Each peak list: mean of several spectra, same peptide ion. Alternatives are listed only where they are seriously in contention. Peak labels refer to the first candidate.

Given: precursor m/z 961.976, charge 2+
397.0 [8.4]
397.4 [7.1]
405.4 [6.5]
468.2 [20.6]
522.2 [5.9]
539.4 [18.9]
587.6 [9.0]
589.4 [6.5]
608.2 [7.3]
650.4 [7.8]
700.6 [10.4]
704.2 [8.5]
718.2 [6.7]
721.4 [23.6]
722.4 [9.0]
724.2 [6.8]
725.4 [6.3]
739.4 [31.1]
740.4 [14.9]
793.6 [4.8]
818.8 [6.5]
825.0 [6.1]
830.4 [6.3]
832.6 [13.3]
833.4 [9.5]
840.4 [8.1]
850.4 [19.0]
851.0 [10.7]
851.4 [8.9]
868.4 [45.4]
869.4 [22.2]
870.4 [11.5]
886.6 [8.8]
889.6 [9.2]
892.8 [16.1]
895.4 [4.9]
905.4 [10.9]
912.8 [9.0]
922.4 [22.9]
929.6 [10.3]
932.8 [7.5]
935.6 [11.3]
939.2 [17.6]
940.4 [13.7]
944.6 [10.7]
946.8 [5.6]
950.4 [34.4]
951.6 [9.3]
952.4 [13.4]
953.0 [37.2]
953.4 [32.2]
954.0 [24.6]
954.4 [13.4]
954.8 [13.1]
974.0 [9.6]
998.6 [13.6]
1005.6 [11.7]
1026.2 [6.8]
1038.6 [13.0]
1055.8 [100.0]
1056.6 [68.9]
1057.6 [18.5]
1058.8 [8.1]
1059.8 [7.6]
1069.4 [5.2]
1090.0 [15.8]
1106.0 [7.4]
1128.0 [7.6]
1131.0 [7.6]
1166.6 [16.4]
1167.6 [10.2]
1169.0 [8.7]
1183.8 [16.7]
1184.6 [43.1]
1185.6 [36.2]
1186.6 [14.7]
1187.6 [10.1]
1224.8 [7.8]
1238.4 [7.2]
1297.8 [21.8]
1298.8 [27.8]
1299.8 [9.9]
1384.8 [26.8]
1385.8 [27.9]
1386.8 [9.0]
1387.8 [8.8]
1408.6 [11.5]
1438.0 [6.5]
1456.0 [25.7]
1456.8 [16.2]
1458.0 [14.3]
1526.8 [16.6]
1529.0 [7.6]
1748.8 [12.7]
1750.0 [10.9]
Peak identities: 587.6 is y_5, 700.6 is y_6, 1055.8 is y_9, 1184.6 is y_10, 1297.8 is y_11, 1384.8 is y_12, 1456.0 is y_13, 1526.8 is y_14, 832.6 is y_15++, 397.0 is b_4, 468.2 is b_5, 539.4 is b_6, 739.4 is b_8, 868.4 is b_9, 1748.8 is b_17, 1038.6 is y_9-NH3, 1166.6 is y_10-H2O, 1438.0 is y_13-H2O, 608.2 is b_7-H2O, 721.4 is b_8-H2O, 850.4 is b_9-H2O, 953.0 is prec-H2O++, 722.4 is b_8-H2O isotope, 740.4 is b_8 isotope, 869.4 is b_9 isotope, 1167.6 is y_10-H2O isotope, 1185.6 is y_10 isotope, 1385.8 is y_12 isotope, 1456.8 is y_13 isotope, 1750.0 is b_17 isotope
ID: GSDHAASLEPEELAELVR, probability 99%
Mods: none; Elemental formula: C81H131N23O31; Theoretical neutral mass: 1921.9381 Da; Matched intensity: 46%; Order not fixed by the main ion series: G1-D3, P10-E12, A14-V17

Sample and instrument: Species: Danio rerio. The peptide ions were fragmented by CID. Fragment m/z values are accurate only to about 0.5.